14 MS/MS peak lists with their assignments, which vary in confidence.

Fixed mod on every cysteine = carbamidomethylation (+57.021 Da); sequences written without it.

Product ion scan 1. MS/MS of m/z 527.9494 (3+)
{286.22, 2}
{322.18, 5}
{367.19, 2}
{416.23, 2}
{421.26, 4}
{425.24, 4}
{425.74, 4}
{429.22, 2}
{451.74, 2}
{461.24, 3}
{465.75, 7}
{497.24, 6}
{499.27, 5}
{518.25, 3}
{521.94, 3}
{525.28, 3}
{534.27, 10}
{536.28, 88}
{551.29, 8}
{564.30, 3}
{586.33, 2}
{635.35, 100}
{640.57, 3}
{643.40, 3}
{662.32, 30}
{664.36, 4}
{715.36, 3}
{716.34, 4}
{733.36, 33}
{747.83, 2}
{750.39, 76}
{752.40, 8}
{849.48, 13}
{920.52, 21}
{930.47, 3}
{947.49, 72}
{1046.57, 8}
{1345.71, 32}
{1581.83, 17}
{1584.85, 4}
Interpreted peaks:
322.18  y2
421.26  y3
536.28  y4
635.35  y5
849.48  y6
425.24  y6^2+
920.52  y7
1345.71  y11
534.27  b5
662.32  b6
733.36  b7
947.49  b8
1046.57  b9
664.36  y11-H2O^2+
715.36  b7-H2O
930.47  b8-NH3
521.94  precursor-H2O^3+
1581.83  precursor
461.24  internal-VDVF
497.24  internal-PEAQA
Proposed peptides:
1) VHPEAQAK(hib)VDVFR (confidence 90%)
Mass error: -3.0 ppm | Bond coverage: 8 of 12 | Order not fixed by the main ion series: V1-H2, P3-A5, F12-R13

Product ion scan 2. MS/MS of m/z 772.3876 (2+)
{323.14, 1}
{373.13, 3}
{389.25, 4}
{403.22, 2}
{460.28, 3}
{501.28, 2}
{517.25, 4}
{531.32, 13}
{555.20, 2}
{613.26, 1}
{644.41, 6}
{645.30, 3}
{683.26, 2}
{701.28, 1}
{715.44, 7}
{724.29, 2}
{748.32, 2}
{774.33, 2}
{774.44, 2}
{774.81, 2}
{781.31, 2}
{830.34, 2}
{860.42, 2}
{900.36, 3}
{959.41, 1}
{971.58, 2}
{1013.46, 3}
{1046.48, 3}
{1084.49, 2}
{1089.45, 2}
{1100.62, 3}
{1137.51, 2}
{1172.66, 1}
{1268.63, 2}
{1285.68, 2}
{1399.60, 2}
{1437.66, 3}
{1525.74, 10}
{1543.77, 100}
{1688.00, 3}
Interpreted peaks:
389.25  y2
460.28  y3
531.32  y4
644.41  y5
715.44  y6
971.58  y8
1100.62  y9
1285.68  y11
373.13  b3
701.28  b6
900.36  b8
1013.46  b9
1084.49  b10
555.20  b5-H2O
683.26  b6-H2O
1137.51  b11-H2O
1543.77  precursor
Proposed peptides:
1) EENAEQQALAAK(hib)R (confidence 90%)
Mass error: -2.0 ppm | Bond coverage: 10 of 12 | Order not fixed by the main ion series: K12-R13

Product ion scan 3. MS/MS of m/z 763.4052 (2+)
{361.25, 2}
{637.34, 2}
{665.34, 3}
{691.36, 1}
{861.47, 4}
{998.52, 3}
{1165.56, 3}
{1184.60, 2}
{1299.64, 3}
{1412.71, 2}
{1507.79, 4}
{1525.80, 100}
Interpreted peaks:
361.25  y2
691.36  y5
861.47  y7
998.52  y8
1184.60  y9
1299.64  y10
1412.71  y11
665.34  b5
1165.56  b10
637.34  a5
1525.80  precursor
Proposed peptides:
1) ILDWHVANTDK(hib)K (confidence 90%)
Mass error: +1.4 ppm | Bond coverage: 7 of 11 | Order not fixed by the main ion series: V6-A7, N8-D10, K11-K12

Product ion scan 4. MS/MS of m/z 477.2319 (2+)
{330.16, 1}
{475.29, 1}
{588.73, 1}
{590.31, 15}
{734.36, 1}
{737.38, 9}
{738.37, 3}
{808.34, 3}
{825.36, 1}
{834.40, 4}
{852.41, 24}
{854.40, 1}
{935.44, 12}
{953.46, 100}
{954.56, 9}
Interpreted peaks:
475.29  y3
590.31  y4
737.38  y5
852.41  y6
834.40  y6-H2O
953.46  precursor
Proposed peptides:
1) TDFDK(hib)NK (confidence 75%)
2) TDFDKNK(hib) (confidence 10%)

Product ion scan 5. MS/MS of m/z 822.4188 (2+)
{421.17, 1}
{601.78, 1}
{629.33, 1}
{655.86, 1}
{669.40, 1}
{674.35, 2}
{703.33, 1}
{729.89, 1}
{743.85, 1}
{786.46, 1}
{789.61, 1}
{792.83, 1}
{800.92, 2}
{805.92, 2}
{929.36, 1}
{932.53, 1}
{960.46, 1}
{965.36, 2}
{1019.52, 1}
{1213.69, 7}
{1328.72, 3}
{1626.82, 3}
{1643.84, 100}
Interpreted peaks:
932.53  y7
1213.69  y10
1328.72  y11
655.86  y11-H2O^2+
1643.84  precursor
Proposed peptides:
1) ADEDPALFHSVKTK(hib) (confidence 25%)
2) ADEDPALFHSVK(hib)TK (confidence 15%)

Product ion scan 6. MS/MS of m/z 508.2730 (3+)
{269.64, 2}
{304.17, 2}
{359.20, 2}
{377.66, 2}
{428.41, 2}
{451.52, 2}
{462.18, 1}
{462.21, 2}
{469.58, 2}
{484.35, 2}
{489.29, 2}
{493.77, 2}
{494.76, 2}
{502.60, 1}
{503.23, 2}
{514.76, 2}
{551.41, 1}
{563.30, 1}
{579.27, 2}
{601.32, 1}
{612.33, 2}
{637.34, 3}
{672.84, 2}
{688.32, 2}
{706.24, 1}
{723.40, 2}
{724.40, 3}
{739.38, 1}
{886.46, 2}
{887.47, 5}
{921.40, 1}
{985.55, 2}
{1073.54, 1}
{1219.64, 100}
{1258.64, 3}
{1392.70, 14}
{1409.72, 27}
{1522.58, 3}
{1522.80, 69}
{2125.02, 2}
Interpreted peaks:
489.29  y4
723.40  y6
886.46  y7
1219.64  y10
1409.72  y11
304.17  b2
269.64  b4^2+
637.34  b5
601.32  y10-H2O^2+
1392.70  y11-NH3
1258.64  b10-NH3
502.60  precursor-NH3^3+
1522.80  precursor
Proposed peptides:
1) IW(kyn)PHVYSFLQTK (confidence 90%)
Mass error: -0.5 ppm | Bond coverage: 6 of 11 | Order not fixed by the main ion series: P3-H4, S7-F8, L9-K12

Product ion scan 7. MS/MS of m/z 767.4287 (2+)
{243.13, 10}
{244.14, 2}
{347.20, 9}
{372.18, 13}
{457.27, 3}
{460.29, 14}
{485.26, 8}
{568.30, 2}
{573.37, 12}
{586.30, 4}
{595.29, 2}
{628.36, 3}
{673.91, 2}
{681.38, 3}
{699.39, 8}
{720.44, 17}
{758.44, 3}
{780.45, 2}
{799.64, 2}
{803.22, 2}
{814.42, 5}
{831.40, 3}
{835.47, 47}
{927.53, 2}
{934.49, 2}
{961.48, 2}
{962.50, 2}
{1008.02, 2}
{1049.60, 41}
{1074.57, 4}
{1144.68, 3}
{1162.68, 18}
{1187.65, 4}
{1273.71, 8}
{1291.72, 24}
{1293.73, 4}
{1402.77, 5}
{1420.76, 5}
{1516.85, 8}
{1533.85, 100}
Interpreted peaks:
347.20  y3
460.29  y4
573.37  y5
720.44  y6
835.47  y7
1049.60  y8
1162.68  y9
1291.72  y10
1420.76  y11
243.13  b2
372.18  b3
485.26  b4
699.39  b5
814.42  b6
961.48  b7
1074.57  b8
1187.65  b9
1144.68  y9-H2O
1273.71  y10-H2O
1402.77  y11-H2O
681.38  b5-H2O
1533.85  precursor
586.30  internal-EEIK(hib)
Proposed peptides:
1) IEEIK(hib)DFLLTAR (confidence 90%)
Mass error: -1.4 ppm | Bond coverage: 9 of 11 | Order not fixed by the main ion series: T10-R12

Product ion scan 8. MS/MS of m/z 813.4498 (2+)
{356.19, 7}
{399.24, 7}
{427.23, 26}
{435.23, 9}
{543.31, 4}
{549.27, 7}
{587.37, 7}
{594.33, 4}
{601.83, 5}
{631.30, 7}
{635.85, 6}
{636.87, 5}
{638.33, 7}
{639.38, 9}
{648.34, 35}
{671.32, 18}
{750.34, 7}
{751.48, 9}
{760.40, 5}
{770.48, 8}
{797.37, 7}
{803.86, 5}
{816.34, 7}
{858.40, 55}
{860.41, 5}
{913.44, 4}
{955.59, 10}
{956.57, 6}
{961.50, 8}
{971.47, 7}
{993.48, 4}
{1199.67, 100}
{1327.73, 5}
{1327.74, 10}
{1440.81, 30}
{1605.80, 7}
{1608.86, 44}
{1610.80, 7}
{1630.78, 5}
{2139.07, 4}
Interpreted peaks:
587.37  y5
955.59  y8
1199.67  y10
635.85  y11^2+
1327.73  y12
1440.81  y13
356.19  b4
427.23  b5
671.32  b7
399.24  a5
Proposed peptides:
1) GQIGAPM(ox)PGK(hib)VIDIK (confidence 35%)

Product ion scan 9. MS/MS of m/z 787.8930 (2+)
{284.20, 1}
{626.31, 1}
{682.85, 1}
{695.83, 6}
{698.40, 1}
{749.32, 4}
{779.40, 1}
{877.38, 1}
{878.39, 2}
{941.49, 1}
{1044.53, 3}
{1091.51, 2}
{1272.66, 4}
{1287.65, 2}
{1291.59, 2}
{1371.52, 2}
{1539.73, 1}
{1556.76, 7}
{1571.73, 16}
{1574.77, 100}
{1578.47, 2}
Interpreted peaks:
749.32  y6
877.38  y7
1091.51  y8
1291.59  y10
695.83  y11^2+
284.20  b3
698.40  b6
941.49  b8
Proposed peptides:
1) LAVAEK(hib)QDSGEWR (confidence 40%)

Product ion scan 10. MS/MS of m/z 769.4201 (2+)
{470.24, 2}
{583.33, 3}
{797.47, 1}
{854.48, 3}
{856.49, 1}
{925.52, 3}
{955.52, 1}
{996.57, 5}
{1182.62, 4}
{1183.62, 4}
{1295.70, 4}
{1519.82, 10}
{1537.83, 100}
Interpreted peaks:
470.24  y4
583.33  y5
797.47  y6
854.48  y7
925.52  y8
996.57  y9
1182.62  y11
1295.70  y12
955.52  b9
1537.83  precursor
1183.62  y11 iso1
Proposed peptides:
1) ELIGEAAGK(hib)LHTGR (confidence 90%)
Mass error: -0.2 ppm | Bond coverage: 8 of 13 | Order not fixed by the main ion series: E1-L2, G4-E5, H11-R14

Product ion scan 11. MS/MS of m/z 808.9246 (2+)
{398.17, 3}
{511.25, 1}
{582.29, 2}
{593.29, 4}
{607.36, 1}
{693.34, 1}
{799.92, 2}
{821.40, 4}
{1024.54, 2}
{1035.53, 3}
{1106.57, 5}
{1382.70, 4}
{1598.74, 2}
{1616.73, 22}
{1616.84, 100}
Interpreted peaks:
607.36  b5
593.29  b10^2+
1106.57  y10-NH3
799.92  precursor-H2O^2+
1616.84  precursor
Proposed peptides:
1) HAAK(hib)IEAACFATIK (confidence 40%)

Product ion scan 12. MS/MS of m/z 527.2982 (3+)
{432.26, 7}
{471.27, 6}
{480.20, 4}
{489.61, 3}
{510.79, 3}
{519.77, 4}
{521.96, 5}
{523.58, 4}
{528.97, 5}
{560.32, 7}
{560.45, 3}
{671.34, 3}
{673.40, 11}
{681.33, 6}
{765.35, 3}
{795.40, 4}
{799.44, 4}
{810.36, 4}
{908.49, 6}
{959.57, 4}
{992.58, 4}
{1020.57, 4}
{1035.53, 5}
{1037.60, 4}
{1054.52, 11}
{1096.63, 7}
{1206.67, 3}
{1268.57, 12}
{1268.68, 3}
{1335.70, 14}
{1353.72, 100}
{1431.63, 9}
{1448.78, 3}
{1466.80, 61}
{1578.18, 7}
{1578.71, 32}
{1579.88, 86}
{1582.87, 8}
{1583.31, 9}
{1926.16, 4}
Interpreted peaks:
432.26  y4
560.32  y5
673.40  y6
1353.72  y11
1466.80  y12
489.61  y12^3+
1020.57  b8
510.79  b8^2+
1206.67  y10-H2O
1335.70  y11-H2O
1448.78  y12-H2O
992.58  a8
1579.88  precursor
Proposed peptides:
1) LLEEHAK(hib)LQASVR (confidence 35%)

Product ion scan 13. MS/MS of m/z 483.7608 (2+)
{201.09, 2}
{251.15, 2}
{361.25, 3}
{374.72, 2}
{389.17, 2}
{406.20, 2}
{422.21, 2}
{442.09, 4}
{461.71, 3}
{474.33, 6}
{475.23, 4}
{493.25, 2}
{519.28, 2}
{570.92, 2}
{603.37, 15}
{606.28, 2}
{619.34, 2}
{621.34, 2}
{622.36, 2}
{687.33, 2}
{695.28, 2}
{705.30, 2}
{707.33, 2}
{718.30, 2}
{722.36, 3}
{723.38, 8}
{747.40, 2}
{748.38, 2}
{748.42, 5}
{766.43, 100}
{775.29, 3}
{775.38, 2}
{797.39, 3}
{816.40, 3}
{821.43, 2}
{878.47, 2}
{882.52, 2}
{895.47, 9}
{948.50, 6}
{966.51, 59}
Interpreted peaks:
361.25  y2
474.33  y3
603.37  y4
766.43  y5
895.47  y6
201.09  b2
606.28  b5
748.42  y5-H2O
966.51  precursor
406.20  internal-YEI
Proposed peptides:
1) AEYEIK(hib)K (confidence 75%)
2) AEYEIKK(hib) (confidence 15%)

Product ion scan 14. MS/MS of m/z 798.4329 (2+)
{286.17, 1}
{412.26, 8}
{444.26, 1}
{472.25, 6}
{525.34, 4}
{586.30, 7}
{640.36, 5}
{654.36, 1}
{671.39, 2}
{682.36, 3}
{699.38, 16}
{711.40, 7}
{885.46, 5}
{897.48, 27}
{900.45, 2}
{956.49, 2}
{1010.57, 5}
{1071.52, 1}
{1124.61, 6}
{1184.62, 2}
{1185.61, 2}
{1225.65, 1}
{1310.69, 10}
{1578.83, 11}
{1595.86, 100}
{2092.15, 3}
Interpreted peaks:
412.26  y4
525.34  y5
640.36  y6
711.40  y7
897.48  y8
1010.57  y9
1124.61  y10
1310.69  y11
286.17  b2
472.25  b3
586.30  b4
699.38  b5
885.46  b6
956.49  b7
1071.52  b8
1184.62  b9
682.36  b5-NH3
444.26  a3
671.39  a5
1595.86  precursor
Proposed peptides:
1) K(hib)AWNIWADIPAPK (confidence 90%)
Mass error: +0.3 ppm | Bond coverage: 8 of 12 | Order not fixed by the main ion series: K1-A2, P10-K13

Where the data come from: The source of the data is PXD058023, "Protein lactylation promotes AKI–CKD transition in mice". Derived from Mus musculus. Protein digestion was performed with trypsin. Recorded on timsTOF Pro. Charge deconvolution was applied to those fragments whose charge was readable.